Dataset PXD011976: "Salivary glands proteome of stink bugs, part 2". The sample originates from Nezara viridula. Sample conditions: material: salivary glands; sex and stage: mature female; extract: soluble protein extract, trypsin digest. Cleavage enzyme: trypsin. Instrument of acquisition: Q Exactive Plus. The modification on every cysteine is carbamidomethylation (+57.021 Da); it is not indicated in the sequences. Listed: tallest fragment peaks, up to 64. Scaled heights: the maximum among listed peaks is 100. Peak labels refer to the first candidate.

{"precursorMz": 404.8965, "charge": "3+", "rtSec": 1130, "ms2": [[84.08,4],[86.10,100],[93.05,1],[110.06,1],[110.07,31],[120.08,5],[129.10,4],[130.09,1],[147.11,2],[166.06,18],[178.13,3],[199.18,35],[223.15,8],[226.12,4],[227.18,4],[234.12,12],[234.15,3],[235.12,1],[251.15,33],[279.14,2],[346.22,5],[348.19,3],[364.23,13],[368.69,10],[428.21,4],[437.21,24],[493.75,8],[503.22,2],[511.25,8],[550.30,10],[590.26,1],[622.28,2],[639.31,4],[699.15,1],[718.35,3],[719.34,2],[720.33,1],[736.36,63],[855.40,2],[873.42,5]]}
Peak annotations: 147.11 = y1, 234.15 = y2, 348.19 = y3, 511.25 = y4, 639.31 = y5, 736.36 = y6, 368.69 = y6 2+, 873.42 = y7, 437.21 = y7 2+, 493.75 = y8 2+, 550.30 = y9 2+, 227.18 = b2, 129.10 = y1-H2O, 130.09 = y1-NH3, 622.28 = y5-NH3, 718.35 = y6-H2O, 719.34 = y6-NH3, 855.40 = y7-H2O, 428.21 = y7-H2O 2+, 199.18 = a2, 223.15 = int. IH-CO, 226.12 = int. PQ, 251.15 = int. IH, 364.23 = int. IIH, 503.22 = int. PQYN, 590.26 = int. PQYNS, 84.08 = imm. K-NH3, 86.10 = imm. L/I, 110.07 = imm. H
Plausible peptides: {"IIIHPQYNSK": "99%"}
Modifications: none; Formula: C56H89N15O15; Calculated monoisotopic mass: 1211.6663 Da; Mass error: +1.2 ppm; Bond coverage: 9 of 9; Source protein: limulus clotting factor C (NEZAVI_LOCUS14981, A0A9P0MWT7); Protein's organism: Nezara viridula; Precursor neutral mass: 1211.668 Da; Order not fixed by the main ion series: none